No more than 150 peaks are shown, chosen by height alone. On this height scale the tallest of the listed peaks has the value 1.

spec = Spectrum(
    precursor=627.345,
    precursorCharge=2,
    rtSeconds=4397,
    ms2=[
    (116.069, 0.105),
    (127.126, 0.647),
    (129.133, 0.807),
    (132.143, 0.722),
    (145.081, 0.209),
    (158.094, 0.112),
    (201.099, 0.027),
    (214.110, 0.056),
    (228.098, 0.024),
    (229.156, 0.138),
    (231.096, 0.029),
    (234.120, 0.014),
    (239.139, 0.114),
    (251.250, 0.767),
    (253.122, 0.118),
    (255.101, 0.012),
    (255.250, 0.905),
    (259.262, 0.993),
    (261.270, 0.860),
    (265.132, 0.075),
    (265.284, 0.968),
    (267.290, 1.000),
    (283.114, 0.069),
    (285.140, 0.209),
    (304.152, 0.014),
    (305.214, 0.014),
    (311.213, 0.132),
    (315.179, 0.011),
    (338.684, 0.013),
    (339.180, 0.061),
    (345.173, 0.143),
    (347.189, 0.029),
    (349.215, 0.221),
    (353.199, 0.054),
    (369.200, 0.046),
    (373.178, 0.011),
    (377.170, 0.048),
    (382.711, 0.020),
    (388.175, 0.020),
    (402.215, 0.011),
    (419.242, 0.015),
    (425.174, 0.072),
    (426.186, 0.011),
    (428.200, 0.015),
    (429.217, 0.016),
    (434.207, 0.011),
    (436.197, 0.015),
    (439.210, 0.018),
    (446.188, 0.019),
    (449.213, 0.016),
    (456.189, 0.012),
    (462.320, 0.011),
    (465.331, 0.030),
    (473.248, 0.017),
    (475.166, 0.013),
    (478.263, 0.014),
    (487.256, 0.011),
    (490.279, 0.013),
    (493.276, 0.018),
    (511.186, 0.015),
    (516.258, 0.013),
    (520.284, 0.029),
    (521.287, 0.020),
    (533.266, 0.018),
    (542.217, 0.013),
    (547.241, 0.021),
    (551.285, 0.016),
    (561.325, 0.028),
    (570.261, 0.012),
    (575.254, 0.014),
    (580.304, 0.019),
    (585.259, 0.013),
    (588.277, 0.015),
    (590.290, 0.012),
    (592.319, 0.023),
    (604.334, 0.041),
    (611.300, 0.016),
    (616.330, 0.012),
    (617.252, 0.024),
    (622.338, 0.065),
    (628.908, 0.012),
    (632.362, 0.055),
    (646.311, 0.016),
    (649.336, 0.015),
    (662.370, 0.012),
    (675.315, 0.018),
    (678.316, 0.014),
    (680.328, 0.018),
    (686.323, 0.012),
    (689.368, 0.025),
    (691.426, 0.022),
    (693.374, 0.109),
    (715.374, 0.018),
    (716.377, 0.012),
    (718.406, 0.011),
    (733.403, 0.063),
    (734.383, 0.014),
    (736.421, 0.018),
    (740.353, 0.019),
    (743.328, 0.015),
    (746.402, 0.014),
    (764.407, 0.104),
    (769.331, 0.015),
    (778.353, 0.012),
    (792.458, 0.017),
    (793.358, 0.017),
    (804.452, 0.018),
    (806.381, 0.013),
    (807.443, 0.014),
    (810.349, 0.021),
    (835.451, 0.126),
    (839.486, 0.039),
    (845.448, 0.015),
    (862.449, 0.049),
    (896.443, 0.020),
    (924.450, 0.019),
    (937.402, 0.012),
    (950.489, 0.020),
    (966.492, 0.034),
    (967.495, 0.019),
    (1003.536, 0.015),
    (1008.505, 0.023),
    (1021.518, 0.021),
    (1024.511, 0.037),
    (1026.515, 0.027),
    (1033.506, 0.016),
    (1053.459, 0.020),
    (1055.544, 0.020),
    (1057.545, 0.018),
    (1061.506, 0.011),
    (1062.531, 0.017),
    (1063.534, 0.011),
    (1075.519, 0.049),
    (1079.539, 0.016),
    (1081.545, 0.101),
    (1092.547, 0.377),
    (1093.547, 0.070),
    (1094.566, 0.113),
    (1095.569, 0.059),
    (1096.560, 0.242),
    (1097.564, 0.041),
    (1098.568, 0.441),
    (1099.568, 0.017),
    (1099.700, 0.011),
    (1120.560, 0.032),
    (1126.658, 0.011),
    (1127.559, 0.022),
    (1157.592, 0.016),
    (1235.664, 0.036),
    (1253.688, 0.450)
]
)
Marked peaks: 419.242 (y(3) +MLR), 490.279 (y(4) +A), 561.325 (y(5) +A), 632.362 (y(6) +A), 733.403 (y(7) +T), 862.449 (y(8) +E), 622.338 (b(3) +[+304.2071]-SET), 693.374 (b(4) +A), 764.407 (b(5) +A), 835.451 (b(6) +A), 966.492 (b(7) +M), 158.094 (y(1)-NH3), 402.215 (y(3)-NH3), 473.248 (y(4)-NH3), 604.334 (b(3)-H2O), 746.402 (b(5)-H2O), 736.421 (a(5)), 1253.688 (parent), 305.214 (cleaved tag), 127.126 (reporter ion), 129.133 (reporter ion), 132.143 (reporter ion), 967.495 (b(7) M+1)
Top candidate: [+304.2071]-SETAAAMLR (fairly high)
Modifications: a TMTpro tag on the N-terminus; Chemical formula: C46[13C]7H93N13[15N]2O17S; Bond coverage: 7 of 8; Measured neutral mass: 1252.675 Da; Termini: one end was not made by the enzyme; Order not shown by the fragments: L8-R9

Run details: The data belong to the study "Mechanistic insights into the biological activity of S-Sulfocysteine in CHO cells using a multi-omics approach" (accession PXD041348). Taxonomy: Cricetulus griseus. Experimental condition: run type: fraction series; strain: CHO-K1 GS; material: cells; extract: tryptic peptides, high pH reversed-phase fraction; fraction: fraction 2. The enzyme used for digestion was trypsin. MS instrument: timsTOF Pro.